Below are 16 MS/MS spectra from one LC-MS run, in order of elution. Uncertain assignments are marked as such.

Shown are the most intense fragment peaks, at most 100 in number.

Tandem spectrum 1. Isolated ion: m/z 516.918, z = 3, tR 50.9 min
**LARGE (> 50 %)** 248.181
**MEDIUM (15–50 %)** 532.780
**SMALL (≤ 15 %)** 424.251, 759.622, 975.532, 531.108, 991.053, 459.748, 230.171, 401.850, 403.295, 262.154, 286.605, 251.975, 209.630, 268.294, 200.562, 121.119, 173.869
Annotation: nothing assigned
Call: no reliable match

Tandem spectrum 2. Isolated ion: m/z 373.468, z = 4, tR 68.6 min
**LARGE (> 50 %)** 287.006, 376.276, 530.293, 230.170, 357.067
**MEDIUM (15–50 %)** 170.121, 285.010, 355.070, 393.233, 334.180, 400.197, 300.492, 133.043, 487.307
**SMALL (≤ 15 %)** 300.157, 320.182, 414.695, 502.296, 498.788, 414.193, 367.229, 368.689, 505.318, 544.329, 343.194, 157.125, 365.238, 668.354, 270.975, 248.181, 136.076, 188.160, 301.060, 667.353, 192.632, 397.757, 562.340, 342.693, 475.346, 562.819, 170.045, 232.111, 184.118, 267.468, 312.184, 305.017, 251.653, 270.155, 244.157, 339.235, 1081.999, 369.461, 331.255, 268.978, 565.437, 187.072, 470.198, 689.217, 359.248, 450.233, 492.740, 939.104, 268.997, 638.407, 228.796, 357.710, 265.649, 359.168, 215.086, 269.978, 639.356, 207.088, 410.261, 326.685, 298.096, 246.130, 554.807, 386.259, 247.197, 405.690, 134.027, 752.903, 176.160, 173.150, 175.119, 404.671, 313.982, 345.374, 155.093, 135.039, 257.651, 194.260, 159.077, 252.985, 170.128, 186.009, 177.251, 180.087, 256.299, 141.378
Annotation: 376.276 is y1 | 475.346 is y2 | 638.407 is y3 | 397.757 is y4++ | 498.788 is y6++ | 562.819 is y7++ | 367.229 is b1 | 184.118 is b1++ | 359.248 is y1-NH3 | 339.235 is a1 | 136.076 is imm Y | 230.170 is whole tag
Call: [TMT6plex]-HQSDRYVK[TMT6plex]
Confidence: highly likely
Formula: C60[13C]8H109N17[15N]2O18

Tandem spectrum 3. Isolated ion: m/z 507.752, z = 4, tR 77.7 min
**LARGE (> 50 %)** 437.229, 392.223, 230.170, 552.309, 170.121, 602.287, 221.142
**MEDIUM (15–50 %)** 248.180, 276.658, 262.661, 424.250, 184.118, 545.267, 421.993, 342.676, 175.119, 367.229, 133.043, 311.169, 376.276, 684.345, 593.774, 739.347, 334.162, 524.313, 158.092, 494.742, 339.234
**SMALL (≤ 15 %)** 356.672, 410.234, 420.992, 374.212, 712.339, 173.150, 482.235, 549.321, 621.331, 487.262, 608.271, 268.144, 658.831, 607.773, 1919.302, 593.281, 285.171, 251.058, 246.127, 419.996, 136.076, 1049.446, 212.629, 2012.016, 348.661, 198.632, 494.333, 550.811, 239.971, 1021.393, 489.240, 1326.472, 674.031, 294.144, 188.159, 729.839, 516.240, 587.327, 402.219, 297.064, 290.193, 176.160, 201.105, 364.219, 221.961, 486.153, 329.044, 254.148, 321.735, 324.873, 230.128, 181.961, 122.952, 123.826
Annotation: nothing assigned
Call: no confident match

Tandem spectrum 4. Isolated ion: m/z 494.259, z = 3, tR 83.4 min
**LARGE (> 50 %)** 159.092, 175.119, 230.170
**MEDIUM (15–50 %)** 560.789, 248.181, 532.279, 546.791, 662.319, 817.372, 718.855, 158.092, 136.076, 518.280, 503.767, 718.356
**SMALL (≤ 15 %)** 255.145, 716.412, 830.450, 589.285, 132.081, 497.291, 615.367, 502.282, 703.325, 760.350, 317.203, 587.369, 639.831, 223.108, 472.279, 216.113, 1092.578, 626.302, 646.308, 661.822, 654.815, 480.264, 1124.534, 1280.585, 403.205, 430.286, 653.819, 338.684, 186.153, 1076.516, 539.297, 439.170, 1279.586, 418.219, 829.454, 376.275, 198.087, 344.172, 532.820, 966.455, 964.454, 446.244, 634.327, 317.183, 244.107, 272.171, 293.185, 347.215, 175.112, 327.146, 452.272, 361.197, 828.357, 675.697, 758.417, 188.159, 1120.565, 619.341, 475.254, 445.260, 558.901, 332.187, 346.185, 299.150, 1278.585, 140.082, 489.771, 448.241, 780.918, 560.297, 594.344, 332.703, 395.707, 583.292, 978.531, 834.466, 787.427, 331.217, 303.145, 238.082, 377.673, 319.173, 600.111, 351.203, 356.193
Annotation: nothing assigned
Call: no peptide assigned

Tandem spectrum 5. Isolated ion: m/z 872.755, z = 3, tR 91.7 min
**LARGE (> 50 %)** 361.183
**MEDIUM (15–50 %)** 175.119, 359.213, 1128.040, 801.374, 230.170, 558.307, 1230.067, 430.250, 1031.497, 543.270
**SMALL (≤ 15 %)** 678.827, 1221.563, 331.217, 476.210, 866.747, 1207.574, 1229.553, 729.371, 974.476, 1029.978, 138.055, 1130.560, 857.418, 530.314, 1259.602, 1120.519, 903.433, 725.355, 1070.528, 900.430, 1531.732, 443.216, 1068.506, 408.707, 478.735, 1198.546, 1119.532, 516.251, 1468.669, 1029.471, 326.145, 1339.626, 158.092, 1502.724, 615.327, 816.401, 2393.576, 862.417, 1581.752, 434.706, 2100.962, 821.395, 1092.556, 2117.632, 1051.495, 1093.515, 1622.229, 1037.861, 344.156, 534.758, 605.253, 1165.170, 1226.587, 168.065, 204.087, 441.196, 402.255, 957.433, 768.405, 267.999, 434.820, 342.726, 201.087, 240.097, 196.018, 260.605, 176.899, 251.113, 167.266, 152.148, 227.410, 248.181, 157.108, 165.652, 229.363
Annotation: nothing assigned
Call: unidentified

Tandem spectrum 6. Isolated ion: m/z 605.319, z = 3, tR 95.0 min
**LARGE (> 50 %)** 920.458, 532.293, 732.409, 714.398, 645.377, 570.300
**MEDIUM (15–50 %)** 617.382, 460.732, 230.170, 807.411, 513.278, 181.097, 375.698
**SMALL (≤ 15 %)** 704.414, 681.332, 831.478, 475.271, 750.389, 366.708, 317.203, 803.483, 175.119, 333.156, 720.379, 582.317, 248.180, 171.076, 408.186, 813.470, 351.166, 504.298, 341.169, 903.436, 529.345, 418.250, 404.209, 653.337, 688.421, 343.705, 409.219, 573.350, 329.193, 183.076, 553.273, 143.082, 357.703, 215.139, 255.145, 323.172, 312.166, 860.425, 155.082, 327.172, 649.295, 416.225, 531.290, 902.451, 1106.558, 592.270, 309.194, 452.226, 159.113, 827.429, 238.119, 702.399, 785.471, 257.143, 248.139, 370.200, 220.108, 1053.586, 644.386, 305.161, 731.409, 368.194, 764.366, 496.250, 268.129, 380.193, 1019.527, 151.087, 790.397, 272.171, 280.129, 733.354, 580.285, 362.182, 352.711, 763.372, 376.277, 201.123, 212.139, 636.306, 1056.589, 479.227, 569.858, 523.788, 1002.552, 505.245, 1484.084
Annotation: nothing assigned
Call: no peptide assigned

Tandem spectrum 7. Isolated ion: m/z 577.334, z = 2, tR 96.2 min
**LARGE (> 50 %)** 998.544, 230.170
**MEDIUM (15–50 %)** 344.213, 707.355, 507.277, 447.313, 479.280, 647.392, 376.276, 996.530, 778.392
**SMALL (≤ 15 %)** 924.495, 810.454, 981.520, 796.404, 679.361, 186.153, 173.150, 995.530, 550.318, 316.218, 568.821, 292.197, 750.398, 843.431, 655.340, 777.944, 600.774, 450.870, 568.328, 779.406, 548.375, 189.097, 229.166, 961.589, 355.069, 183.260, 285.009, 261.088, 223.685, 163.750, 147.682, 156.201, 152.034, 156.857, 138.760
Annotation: nothing assigned
Call: unknown

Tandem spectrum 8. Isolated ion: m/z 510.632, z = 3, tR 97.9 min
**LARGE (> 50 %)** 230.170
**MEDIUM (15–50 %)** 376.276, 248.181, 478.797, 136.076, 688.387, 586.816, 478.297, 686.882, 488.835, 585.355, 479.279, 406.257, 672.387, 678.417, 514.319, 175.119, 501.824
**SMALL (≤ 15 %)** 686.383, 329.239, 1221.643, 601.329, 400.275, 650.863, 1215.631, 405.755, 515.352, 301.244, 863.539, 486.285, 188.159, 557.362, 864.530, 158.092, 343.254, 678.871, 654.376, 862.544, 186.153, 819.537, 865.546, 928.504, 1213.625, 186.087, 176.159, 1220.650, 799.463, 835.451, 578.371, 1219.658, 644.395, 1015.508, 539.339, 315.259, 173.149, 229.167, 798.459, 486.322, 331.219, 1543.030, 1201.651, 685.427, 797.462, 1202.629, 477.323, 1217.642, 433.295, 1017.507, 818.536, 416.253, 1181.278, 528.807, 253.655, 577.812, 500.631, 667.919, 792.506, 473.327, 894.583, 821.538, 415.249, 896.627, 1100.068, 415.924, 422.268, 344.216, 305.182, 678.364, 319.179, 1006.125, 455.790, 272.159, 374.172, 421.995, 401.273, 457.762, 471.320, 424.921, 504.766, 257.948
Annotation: 376.276 is y1 | 1201.651 is y8 | 601.329 is y8++ | 329.239 is b1 | 400.275 is b2 | 514.319 is b3 | 585.355 is b4 | 672.387 is b5 | 835.451 is b6 | 577.812 is b8++ | 515.352 is y2-NH3 | 678.417 is y3-NH3 | 928.504 is y5-NH3 | 654.376 is b5-H2O | 301.244 is a1 | 486.322 is a3 | 557.362 is a4 | 644.395 is a5 | 136.076 is imm Y | 230.170 is whole tag
Call: [TMT6plex]-VANASYYRK[TMT6plex]
Confidence: highly likely
Formula: C64[13C]8H114N16[15N]2O18

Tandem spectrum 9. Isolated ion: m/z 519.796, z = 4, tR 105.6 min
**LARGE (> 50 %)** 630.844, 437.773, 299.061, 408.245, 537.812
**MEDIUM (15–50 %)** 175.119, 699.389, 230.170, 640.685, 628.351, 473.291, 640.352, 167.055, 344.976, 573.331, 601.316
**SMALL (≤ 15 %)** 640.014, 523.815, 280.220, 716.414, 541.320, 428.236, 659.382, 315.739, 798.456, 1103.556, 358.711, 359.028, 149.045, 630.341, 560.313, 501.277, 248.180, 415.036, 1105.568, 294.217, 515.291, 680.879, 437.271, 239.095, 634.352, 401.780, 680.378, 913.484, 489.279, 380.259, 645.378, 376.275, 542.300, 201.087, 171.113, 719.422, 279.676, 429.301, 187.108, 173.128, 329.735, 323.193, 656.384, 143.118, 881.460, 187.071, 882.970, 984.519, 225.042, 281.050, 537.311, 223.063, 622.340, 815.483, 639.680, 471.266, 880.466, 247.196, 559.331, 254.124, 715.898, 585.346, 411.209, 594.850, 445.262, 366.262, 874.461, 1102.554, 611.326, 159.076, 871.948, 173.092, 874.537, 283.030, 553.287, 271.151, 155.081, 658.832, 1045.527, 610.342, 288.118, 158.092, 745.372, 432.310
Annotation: nothing assigned
Call: no reliable match

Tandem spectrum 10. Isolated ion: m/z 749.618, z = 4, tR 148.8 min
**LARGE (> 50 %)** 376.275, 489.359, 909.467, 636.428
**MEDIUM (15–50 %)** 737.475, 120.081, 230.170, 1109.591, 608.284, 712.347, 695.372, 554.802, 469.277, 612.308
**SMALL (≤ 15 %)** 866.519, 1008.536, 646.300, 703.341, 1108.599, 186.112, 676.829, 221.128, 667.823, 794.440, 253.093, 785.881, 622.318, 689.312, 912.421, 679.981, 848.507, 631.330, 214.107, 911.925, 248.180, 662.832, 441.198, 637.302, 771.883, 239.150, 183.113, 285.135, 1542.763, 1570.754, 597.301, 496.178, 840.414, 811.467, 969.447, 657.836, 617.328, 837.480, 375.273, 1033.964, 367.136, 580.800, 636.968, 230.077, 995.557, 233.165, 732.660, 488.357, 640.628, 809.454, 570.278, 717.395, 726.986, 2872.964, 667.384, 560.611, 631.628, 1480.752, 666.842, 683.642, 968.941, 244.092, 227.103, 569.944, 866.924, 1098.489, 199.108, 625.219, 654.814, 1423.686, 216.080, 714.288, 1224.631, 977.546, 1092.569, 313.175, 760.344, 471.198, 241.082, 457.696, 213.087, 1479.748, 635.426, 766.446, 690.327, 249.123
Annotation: nothing assigned
Call: no reliable match

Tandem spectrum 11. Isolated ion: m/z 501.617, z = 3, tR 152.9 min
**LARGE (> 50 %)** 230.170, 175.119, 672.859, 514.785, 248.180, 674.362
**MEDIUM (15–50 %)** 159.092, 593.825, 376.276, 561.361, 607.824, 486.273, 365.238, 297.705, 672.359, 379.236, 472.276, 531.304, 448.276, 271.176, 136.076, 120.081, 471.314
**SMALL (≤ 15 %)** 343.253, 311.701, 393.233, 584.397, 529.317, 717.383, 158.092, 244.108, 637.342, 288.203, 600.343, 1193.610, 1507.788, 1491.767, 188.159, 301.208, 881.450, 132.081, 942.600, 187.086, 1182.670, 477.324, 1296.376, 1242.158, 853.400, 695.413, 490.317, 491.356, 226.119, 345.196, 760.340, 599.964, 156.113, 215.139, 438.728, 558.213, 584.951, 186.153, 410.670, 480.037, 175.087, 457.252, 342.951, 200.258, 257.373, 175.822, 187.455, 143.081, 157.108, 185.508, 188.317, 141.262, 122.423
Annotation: nothing assigned
Call: unassigned

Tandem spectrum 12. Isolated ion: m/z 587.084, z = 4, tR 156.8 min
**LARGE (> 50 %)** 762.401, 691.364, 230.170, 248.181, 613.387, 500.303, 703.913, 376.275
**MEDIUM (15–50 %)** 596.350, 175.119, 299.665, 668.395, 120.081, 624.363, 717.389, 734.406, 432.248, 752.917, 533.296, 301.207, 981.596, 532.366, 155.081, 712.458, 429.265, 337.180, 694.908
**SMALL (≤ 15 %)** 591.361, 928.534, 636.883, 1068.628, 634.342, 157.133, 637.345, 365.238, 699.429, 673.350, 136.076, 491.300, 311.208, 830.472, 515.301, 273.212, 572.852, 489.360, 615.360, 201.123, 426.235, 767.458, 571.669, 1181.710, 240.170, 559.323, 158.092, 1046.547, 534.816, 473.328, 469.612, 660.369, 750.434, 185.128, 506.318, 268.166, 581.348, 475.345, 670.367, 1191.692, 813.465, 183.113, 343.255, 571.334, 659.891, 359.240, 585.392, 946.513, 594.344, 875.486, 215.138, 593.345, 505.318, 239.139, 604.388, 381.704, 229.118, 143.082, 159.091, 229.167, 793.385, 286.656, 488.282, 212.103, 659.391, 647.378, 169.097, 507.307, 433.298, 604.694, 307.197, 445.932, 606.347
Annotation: nothing assigned
Call: unidentified

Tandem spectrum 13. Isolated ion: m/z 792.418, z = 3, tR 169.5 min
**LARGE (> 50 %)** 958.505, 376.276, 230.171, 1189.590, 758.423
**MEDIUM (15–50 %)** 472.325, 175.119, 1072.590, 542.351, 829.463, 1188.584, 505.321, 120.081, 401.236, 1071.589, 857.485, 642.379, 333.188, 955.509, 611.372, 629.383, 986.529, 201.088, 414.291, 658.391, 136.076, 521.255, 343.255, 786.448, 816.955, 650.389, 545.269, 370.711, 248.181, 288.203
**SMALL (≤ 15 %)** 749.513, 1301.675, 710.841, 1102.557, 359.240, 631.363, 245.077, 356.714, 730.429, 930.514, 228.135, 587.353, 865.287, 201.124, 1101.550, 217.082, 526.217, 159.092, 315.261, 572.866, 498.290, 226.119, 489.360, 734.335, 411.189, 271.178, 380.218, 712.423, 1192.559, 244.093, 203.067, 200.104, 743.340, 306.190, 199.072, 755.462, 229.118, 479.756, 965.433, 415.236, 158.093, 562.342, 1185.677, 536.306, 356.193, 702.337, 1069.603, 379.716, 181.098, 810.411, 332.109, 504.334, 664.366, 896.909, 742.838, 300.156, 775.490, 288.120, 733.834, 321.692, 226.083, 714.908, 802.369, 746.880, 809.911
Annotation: nothing assigned
Call: no reliable match

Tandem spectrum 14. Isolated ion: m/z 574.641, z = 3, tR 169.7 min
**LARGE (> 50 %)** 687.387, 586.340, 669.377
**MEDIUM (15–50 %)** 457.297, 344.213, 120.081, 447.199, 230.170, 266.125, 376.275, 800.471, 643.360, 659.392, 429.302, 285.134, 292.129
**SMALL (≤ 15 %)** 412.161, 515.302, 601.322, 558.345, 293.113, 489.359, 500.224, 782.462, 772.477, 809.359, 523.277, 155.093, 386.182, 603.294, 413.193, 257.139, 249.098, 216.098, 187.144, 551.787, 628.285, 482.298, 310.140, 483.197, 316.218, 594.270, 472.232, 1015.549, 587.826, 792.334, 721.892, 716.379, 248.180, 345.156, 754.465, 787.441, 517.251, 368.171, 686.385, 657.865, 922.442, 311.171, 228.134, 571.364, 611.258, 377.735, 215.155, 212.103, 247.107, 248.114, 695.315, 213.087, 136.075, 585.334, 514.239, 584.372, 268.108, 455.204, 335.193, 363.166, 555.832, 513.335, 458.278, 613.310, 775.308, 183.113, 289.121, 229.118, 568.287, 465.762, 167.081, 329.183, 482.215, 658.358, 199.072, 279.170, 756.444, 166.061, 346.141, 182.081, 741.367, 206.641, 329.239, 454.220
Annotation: nothing assigned
Call: no confident match

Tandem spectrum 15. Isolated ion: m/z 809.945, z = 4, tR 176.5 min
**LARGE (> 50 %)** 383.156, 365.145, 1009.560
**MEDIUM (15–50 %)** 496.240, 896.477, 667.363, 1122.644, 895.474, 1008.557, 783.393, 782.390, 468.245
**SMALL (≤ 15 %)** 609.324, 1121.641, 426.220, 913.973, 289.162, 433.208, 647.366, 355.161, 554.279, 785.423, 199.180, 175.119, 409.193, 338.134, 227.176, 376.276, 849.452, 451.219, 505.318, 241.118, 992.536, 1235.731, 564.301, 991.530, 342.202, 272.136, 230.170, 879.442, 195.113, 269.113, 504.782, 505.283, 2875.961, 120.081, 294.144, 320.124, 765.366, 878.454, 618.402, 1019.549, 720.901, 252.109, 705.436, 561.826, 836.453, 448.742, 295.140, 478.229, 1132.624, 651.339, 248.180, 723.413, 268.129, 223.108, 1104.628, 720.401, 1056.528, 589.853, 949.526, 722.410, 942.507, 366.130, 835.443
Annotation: nothing assigned
Call: no confident match

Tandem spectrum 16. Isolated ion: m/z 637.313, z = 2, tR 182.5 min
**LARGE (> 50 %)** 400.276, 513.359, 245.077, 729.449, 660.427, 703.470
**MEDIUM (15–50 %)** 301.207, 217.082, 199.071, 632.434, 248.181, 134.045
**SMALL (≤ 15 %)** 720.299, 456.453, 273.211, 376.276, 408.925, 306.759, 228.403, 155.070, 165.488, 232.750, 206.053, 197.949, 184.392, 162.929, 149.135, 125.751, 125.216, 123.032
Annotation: nothing assigned
Call: no reliable match

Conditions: The analysed material came from Homo sapiens. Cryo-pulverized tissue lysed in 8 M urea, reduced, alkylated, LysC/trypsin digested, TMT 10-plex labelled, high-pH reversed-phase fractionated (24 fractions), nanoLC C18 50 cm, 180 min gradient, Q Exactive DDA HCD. Proteolysis: trypsin. Fragmentation was carried out by HCD, with Q Exactive as the instrument.